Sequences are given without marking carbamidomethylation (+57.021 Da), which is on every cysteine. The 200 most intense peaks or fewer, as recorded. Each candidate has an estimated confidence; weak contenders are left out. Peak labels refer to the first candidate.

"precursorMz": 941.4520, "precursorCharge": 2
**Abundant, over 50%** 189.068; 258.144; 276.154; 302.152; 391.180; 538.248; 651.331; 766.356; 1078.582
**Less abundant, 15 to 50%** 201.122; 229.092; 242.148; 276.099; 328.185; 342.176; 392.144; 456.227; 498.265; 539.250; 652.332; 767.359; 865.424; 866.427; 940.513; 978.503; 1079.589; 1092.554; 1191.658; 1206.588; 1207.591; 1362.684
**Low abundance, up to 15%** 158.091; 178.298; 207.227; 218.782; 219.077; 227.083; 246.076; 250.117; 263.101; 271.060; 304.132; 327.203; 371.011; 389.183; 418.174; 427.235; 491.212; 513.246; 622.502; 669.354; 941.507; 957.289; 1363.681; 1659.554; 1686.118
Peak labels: 276.154 (y2); 391.180 (y3); 538.248 (y4); 651.331 (y5); 766.356 (y6); 865.424 (y7); 978.503 (y8); 1092.554 (y9); 1206.588 (y10); 1362.684 (y12); 189.068 (b2); 302.152 (b3); 258.144 (y2-H2O); 456.227 (b5-CH4SO); 513.246 (b6-CH4SO); 219.077 (internal AM[+15.9949]); 229.092 (internal NN); 242.148 (internal GLA); 263.101 (internal FD); 276.099 (internal AM[+15.9949]G); 304.132 (internal M[+15.9949]GV); 327.203 (internal NLV); 328.185 (internal LVD); 342.176 (internal NNL); 389.183 (internal GLAM[+15.9949]); 392.144 (internal FDE); 418.174 (internal M[+15.9949]GVN); 491.212 (internal DIFD); 539.250 (y4 M+1); 652.332 (y5 M+1); 767.359 (y6 M+1); 866.427 (y7 M+1); 1207.591 (y10 M+1); 1363.681 (y12 M+1)
Shortlist:
1. MGLAM[+15.9949]GVNNLVDIFDEK: 99%
Theoretical neutral mass: 1880.9012 Da
Error: -6.3 ppm
Bonds covered: 12 of 16
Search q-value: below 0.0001
Species: Flavobacterium johnsoniae
Residues the ladder does not order: M1-G2, A4-M5, G6-V7, E16-K17

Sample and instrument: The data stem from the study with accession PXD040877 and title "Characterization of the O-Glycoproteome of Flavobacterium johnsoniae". The sample analysed here came from Flavobacterium johnsoniae UW101. The peptides result from digestion with trypsin. MS instrument: Orbitrap Fusion Lumos.